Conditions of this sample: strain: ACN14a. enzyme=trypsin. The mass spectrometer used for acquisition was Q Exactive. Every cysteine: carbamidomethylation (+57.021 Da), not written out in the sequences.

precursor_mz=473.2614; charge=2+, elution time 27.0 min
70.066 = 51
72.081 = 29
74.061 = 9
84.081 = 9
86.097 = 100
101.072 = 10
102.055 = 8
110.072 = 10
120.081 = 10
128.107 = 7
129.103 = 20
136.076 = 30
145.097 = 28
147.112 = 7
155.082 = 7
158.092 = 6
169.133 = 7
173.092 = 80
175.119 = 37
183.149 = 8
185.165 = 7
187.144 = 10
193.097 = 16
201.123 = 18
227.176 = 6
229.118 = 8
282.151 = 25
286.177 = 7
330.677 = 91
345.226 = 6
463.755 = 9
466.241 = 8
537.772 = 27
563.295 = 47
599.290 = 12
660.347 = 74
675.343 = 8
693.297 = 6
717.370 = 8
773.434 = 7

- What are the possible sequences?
  TALPPAGYR
Confidence in the match: 0.99

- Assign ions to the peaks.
  - 70.066: immonium P
- 74.061: a1
- 86.097: immonium L/I
- 136.076: immonium Y
- 145.097: a2
- 155.082: b2-H2O
- 158.092: y1-NH3
- 173.092: b2
- 175.119: y1
- 282.151: y5^2
- 286.177: b3
- 330.677: y6^2
- 466.241: y4
- 563.295: y5
- 660.347: y6
- 773.434: y7

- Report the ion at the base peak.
  The ion immonium L/I accounts for m/z 86.097: the immonium ion of leucine or isoleucine.

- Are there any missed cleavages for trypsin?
  No site was missed.